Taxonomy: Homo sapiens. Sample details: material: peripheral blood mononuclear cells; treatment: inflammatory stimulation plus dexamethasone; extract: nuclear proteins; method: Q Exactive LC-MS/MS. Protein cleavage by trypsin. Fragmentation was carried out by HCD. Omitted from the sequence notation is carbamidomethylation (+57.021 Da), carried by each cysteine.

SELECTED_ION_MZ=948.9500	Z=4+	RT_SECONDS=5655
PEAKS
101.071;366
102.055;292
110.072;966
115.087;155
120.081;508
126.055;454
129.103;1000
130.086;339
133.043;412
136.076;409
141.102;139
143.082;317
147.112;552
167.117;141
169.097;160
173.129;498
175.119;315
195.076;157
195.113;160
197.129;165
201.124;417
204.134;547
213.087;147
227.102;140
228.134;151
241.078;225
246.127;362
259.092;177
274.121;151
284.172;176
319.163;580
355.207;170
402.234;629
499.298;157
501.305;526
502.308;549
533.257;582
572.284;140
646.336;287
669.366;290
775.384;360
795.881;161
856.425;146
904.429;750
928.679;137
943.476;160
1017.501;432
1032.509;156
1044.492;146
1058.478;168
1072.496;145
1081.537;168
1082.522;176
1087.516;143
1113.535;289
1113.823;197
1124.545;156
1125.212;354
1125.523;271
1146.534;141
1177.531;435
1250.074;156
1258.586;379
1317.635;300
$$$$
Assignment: KRVDVEESEASSSVSISHSASATGN(deam)VCIEEIDVDGK 45%; else KRVDVEESEASSSVSISHSASATGNVCIEEIDVDGK via the M+1 peak 45%
From protein: Lamin-B1 (LMNB1, P20700) | Neutral mass: 3791.771 Da
What each peak is (top candidate):
- immonium E, 102.06
- immonium H, 110.07
- y1-H2O, 129.10
- y1-NH3, 130.09
- immonium C(cam), 133.04
- y1, 147.11
- y2, 204.13
- y3, 319.16
- b6-H2O++, 355.21
- b4, 499.30
- y5, 533.26
- b10++, 572.28
- y6, 646.34
- y7, 775.38
- b15++, 795.88
- y8, 904.43
- b8, 943.48
- y9, 1017.50
- b31+++, 1087.52
- b22-H2O++, 1113.54
- y10, 1177.53
- b25-H2O++, 1250.07
- y11-H2O, 1258.59
- b12, 1317.64